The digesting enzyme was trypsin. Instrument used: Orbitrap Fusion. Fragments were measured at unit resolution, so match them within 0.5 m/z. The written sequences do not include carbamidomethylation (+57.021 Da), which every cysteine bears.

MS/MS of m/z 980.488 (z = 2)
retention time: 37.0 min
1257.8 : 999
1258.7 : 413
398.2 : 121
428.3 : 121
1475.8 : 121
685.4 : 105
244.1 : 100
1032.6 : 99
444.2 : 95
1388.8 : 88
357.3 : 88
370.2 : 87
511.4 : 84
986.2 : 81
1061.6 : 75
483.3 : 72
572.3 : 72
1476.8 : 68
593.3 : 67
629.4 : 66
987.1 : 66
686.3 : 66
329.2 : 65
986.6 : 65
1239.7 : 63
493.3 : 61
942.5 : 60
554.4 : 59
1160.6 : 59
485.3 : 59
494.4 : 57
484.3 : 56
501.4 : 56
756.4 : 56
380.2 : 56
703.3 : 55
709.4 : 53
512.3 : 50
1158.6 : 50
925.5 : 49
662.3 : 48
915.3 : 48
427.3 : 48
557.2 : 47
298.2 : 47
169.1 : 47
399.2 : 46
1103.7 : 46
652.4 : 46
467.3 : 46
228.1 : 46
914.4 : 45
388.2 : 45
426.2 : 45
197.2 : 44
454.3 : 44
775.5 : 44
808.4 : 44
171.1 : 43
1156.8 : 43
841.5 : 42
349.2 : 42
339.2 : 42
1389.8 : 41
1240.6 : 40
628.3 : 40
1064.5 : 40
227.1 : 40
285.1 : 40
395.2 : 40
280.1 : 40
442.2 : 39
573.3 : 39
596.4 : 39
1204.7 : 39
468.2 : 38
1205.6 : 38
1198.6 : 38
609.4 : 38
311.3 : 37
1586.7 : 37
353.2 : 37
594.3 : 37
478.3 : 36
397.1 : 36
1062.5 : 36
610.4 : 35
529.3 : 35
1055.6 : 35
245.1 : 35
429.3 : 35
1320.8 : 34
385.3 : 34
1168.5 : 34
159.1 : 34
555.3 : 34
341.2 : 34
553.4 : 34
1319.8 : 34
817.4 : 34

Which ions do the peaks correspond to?
159.1: a2+, 169.1: b2-H2O+, 244.1: b3+, 329.2: a4+, 339.2: b4-H2O+, 357.3: b4+, 467.3: b5-H2O+, 485.3: b5+, 554.4: b6-H2O+, 572.3: b6+, 629.4: y13++, 662.3: y6+, 685.4: b7-H2O+, 703.3: b7+, 775.5: y7+, 1032.6: y10+, 1103.7: y11+, 1160.6: y12+, 1168.5: b13-NH3+, 1239.7: y13-H2O+, 1257.8: y13+, 1258.7: y13+ M+1, 1388.8: y14+, 1389.8: y14+ M+1, 1475.8: y15+, 1476.8: y15+ M+1

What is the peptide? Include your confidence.
DAGLQSMPGAGAEILTDSVK, 99%